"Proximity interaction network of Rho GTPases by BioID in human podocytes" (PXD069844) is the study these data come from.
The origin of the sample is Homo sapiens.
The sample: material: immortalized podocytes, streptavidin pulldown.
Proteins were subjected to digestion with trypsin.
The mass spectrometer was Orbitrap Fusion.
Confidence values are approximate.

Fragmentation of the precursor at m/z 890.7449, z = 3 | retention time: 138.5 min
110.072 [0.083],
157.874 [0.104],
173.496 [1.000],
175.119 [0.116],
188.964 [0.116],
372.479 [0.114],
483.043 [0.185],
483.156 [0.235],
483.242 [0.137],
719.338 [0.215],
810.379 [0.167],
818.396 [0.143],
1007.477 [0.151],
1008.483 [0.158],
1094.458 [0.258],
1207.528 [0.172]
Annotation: y(1) = 175.119; y(6) = 719.338; y(7) = 818.396; y(9) = 1094.458; y(10) = 1207.528; b(10) = 1007.477; imm. H = 110.072; b(10) isotope = 1008.483
Match: LEHGDGGILDLDDILC[Carboxymethyl]DVADDKDR, probability 90%
PTMs: carboxymethylation on C16
Calculated mass: 2669.2127 Da
Explained intensity: 39%
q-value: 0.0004
From protein: Partitioning defective 3 homolog (PARD3, Q8TEW0)
Residues: 51-74
Protein's organism: Homo sapiens
Neutral mass: 2669.213 Da